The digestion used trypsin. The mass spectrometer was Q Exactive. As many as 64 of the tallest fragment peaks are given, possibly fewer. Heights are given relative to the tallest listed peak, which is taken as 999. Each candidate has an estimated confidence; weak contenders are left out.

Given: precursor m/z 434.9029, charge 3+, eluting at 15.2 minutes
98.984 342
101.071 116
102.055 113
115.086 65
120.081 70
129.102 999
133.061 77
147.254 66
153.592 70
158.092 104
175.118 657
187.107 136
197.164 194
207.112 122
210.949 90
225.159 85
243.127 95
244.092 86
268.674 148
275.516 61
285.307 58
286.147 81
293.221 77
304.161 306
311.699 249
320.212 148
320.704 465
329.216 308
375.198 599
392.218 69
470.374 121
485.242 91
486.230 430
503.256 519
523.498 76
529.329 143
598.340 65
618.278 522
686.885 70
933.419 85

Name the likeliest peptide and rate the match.
KIKDSLDQAER
Probability correct: 99%

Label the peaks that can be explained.
  101.071 immonium Q
  102.055 immonium E
  158.092 y1-NH3
  175.118 y1
  225.159 b2-NH3
  243.127 y4-H2O++
  244.092 int(DQ)
  286.147 y2-H2O
  304.161 y2
  375.198 y3
  392.218 b7-NH3++
  485.242 y4-H2O
  486.230 y4-NH3
  503.256 y4
  618.278 y5
  933.419 y8

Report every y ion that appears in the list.
y1, y2, y3, y4, y5 and y8.